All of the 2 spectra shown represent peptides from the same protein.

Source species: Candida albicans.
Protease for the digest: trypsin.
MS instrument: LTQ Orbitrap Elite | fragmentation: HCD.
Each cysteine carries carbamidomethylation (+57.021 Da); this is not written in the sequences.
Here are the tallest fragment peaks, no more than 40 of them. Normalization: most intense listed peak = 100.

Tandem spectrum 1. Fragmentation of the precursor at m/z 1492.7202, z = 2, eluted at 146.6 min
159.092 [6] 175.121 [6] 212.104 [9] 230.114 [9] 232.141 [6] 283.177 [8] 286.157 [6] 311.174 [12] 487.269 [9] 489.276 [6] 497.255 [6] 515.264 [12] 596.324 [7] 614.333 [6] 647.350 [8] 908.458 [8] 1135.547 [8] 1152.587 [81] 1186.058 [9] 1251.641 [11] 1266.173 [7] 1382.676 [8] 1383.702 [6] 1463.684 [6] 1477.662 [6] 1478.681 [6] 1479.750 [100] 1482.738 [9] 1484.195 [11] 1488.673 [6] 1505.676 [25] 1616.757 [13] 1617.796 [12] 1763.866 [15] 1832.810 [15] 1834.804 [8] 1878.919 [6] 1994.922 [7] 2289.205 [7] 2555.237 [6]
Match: AGTVWVNTYNDFHPMVPFGGFSASGIGR
Probability correct: 0.99
Not ruled out: nothing close
Assignments:
159.092 → imm(W)
175.121 → y1
212.104 → b3-H2O
230.114 → b3
232.141 → y2
286.157 → int(VW)
311.174 → b4-H2O
487.269 → a5
489.276 → y5
497.255 → b5-H2O
515.264 → b5
596.324 → b6-H2O
614.333 → b6
647.350 → y7
908.458 → y10
1135.547 → y12-NH3
1152.587 → y12
1186.058 → y22++
1251.641 → y13
1382.676 → y14
1479.750 → y15
1484.195 → precursor-NH3++
1488.673 → b13-NH3
1505.676 → b13
1763.866 → y17
1832.810 → b16
1878.919 → y18

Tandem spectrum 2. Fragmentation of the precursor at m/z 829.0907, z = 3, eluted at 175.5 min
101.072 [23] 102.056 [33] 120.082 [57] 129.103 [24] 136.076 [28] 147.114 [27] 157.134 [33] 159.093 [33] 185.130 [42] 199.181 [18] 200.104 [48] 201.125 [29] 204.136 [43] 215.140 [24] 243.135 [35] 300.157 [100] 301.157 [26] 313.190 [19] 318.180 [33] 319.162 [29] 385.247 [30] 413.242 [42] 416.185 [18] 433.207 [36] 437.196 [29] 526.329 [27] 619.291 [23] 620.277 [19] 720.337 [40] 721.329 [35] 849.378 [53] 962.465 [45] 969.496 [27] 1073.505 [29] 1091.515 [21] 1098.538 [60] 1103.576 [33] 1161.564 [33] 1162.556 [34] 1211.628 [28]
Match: LADLIEENAELLAQIETWDNGK
Probability correct: 0.99
Not ruled out: nothing close
Assignments:
101.072 → imm(Q)
102.056 → imm(E)
129.103 → y1-H2O
147.114 → y1
157.134 → a2
159.093 → imm(W)
185.130 → b2
200.104 → int(AQ)
204.136 → y2
215.140 → int(IE-CO)
243.135 → int(IE)
300.157 → b3
313.190 → int(LAQ)
318.180 → y3
385.247 → a4
413.242 → b4
416.185 → y4-NH3
433.207 → y4
526.329 → b5
619.291 → y5
720.337 → y6
849.378 → y7
962.465 → y8
969.496 → b9
1073.505 → y9-NH3
1098.538 → b10
1161.564 → y10
1211.628 → b11

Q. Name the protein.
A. Aldehyde dehydrogenase (NAD(P)(+)) (ALD5, A0A1D8PGT5).

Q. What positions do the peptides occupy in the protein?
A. LADLIEENAELLAQIETWDNGK (93-114), AGTVWVNTYNDFHPMVPFGGFSASGIGR (448-475).

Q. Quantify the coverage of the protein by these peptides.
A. 50 of the 499 residues, or 10%.